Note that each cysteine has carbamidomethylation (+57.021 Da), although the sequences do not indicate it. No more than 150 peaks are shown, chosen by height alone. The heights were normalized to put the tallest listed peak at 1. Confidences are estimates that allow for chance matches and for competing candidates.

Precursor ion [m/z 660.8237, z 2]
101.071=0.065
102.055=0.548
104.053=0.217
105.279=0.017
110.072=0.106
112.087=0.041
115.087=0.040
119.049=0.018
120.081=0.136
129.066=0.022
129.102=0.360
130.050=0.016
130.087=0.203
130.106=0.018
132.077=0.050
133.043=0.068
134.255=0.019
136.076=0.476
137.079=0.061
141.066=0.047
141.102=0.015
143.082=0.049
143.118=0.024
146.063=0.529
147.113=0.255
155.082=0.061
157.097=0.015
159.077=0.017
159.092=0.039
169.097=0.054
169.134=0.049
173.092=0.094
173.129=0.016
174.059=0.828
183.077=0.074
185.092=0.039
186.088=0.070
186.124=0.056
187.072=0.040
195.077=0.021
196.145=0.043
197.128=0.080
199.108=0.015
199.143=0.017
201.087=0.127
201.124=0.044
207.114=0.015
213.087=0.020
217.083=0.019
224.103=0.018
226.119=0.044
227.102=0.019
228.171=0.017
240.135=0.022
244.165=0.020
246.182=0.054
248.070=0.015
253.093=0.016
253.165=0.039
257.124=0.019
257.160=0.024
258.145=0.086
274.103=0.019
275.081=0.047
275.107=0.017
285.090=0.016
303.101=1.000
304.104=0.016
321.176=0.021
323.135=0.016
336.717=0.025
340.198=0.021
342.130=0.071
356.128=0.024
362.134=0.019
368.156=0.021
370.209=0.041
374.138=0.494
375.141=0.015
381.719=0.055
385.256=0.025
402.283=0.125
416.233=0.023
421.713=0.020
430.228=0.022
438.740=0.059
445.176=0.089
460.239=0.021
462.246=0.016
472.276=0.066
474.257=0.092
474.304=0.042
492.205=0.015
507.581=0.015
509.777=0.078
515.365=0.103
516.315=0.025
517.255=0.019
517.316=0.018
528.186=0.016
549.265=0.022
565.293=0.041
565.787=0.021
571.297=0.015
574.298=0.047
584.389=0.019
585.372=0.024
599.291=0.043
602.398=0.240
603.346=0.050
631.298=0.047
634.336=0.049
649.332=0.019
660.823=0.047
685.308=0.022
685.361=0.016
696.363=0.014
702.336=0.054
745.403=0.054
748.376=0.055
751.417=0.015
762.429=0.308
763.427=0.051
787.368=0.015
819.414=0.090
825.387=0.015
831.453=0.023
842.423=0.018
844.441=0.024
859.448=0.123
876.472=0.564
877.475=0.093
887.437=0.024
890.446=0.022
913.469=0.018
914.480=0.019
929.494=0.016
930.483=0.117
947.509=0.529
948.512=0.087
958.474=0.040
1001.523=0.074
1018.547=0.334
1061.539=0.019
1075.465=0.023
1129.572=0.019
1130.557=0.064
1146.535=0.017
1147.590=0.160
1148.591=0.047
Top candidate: (+42.01)-MEAANCSLRVK [99%]
Modified residues: acetylation on the N-terminus | Calculated mass: 1319.6326 Da | Precursor mass error: +0.2 ppm | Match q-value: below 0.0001 | Neutral mass: 1319.633 Da | Residues whose order the peaks leave open: none
What each peak is: {"147.113": "y_1", "246.182": "y_2", "402.283": "y_3", "515.365": "y_4", "602.398": "y_5", "762.429": "y_6", "381.719": "y_6(2+)", "876.472": "y_7", "438.740": "y_7(2+)", "947.509": "y_8", "474.257": "y_8(2+)", "1018.547": "y_9", "509.777": "y_9(2+)", "1147.590": "y_10", "574.298": "y_10(2+)", "174.059": "b_1", "303.101": "b_2", "374.138": "b_3", "445.176": "b_4", "1075.465": "b_9", "129.102": "y_1-18", "130.087": "y_1-17", "228.171": "y_2-18", "385.256": "y_3-17", "584.389": "y_5-18", "585.372": "y_5-17", "745.403": "y_6-17", "859.448": "y_7-17", "430.228": "y_7-17(2+)", "929.494": "y_8-18", "930.483": "y_8-17", "1001.523": "y_9-17", "1129.572": "y_10-18", "1130.557": "y_10-17", "565.293": "y_10-18(2+)", "565.787": "y_10-17(2+)", "285.090": "b_2-18", "356.128": "b_3-18", "146.063": "a_1", "660.823": "precursor(2+)", "115.087": "int(AA-28)", "143.082": "int(AA)", "173.092": "int(EA-28)", "173.129": "int(SL-28)", "183.077": "int(EA-18)", "186.088": "int(AN)", "201.087": "int(EA)", "201.124": "int(SL)", "248.070": "int(CS)", "257.124": "int(AAN)", "275.081": "int(NC)", "517.255": "int(CSLR)", "102.055": "imm. E", "104.053": "imm. M", "112.087": "imm. R-17", "133.043": "imm. C(cam)", "130.106": "y_1-18+i", "304.104": "b_2+i", "375.141": "b_3+i", "763.427": "y_6+i", "877.475": "y_7+i", "948.512": "y_8+i", "1148.591": "y_10+i"}

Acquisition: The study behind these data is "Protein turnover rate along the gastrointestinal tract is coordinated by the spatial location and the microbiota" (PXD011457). The sample under study is from Mus musculus. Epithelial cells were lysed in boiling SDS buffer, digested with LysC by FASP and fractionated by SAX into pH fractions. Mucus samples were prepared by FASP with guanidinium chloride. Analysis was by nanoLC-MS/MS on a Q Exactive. Experimental condition: fraction: SAX fraction pH 11. Fragmentation | HCD.